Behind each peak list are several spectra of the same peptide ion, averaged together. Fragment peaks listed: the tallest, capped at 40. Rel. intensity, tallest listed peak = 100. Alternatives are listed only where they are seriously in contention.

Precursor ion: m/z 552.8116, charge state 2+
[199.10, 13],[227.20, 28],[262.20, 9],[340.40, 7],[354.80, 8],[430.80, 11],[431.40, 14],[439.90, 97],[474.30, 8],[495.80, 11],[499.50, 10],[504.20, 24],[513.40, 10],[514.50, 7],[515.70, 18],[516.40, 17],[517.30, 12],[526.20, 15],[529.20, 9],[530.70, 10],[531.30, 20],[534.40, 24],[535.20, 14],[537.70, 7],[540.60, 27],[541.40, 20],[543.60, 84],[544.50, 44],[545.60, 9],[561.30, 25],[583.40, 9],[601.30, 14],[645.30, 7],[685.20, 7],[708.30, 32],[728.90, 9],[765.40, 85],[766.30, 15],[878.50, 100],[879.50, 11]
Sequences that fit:
- ILLGFGGNASR [99%]
Bonds covered: 6 of 10 | From protein: Importin beta-like protein kap111 (kap111, Q09796) | Location: 898-908 | Protein's organism: Schizosaccharomyces pombe
Annotation:
mz,ion
227.20,b2
262.20,y2
340.40,b3
354.80,y7^2+
439.90,y9^2+
504.20,y5
516.40,a5
543.60,prec-18^2+
561.30,y6
583.40,b6-18
601.30,b6
708.30,y7
765.40,y8
766.30,y8 13C
878.50,y9
879.50,y9 13C

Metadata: Organism: Schizosaccharomyces pombe. These are CID spectra. Fragment m/z values are accurate only to about 0.5.